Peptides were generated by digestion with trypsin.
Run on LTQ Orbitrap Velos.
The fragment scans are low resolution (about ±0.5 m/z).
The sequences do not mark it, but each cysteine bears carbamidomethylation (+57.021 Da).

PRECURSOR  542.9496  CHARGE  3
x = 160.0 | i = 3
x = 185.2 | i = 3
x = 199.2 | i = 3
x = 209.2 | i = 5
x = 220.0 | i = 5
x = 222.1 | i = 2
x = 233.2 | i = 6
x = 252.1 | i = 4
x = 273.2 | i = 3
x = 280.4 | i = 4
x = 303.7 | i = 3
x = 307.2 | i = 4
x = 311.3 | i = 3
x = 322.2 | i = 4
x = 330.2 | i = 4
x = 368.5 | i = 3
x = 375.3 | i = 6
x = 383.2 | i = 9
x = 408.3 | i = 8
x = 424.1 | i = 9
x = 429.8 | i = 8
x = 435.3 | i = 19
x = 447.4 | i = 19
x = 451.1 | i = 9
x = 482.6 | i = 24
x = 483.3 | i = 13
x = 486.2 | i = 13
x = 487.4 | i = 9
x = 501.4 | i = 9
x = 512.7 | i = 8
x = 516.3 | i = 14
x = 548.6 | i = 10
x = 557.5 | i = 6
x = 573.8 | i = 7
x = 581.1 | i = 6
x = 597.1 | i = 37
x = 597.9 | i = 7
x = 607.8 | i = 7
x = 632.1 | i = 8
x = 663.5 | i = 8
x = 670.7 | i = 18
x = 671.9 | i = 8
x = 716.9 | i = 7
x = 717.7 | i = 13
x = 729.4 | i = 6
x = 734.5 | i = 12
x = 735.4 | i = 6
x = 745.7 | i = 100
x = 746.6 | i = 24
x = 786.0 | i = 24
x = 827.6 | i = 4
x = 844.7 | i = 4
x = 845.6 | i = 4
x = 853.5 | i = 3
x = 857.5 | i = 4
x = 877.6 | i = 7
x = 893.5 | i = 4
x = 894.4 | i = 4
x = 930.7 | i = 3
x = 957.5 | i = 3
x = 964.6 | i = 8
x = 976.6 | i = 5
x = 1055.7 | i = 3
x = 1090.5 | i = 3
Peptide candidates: {"HGGRENLEAIDFLR": "99%"}
Precursor mass error: -0.3 ppm
Matched intensity: 47%
Backbone bonds with an ion: 10 of 13
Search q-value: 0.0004
Precursor neutral mass: 1625.827 Da
Residues whose order the peaks leave open: E5-N6, I10-D11, L13-R14
Ion assignments: y3 +FLR 435.3 | y5 +ID 663.5 | y6 +A 734.5 | y8 +LE 976.6 | y12++ 716.9 | y13++ +G 745.7 | b3 +HGG 252.1 | b4 +R 408.3 | b7++ +ENL 383.2 | b8 +E 893.5 | b8++ 447.4 | b9 +A 964.6 | b9++ 482.6 | b11++ +ID 597.1 | b12++ +F 670.7 | y6 isotope 735.4